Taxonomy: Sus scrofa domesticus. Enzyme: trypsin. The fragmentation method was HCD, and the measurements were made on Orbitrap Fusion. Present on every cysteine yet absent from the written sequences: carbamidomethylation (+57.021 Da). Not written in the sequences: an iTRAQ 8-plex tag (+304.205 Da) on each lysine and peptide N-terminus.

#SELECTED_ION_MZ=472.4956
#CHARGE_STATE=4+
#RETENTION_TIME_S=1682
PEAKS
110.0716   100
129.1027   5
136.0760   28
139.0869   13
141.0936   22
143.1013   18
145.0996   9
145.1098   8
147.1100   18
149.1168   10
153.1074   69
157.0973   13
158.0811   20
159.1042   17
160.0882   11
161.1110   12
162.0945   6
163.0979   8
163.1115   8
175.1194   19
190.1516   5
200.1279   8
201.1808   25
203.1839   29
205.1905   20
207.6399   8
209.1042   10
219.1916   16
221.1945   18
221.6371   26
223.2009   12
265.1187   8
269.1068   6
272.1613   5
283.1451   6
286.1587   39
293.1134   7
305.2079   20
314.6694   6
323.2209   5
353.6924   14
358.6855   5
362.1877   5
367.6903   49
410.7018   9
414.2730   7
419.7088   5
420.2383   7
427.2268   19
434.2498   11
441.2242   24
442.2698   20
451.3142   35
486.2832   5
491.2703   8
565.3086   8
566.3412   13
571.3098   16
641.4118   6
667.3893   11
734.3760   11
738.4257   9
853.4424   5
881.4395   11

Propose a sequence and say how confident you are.
HEYFMHATDK - high

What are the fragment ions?
451.31 [y1]; 566.34 [y2]; 667.39 [y3]; 738.43 [y4]; 442.27 [b1]; 221.64 [b1++]; 571.31 [b2]; 286.16 [b2++]; 734.38 [b3]; 367.69 [b3++]; 881.44 [b4]; 441.22 [b4++]; 358.69 [b3-H2O++]; 414.27 [a1]; 853.44 [a4]; 209.10 [int. HA]; 265.12 [int. EY-CO]; 269.11 [int. MH]; 293.11 [int. EY]; 110.07 [imm. H]; 136.08 [imm. Y]

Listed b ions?
b1, b2, b3 and b4.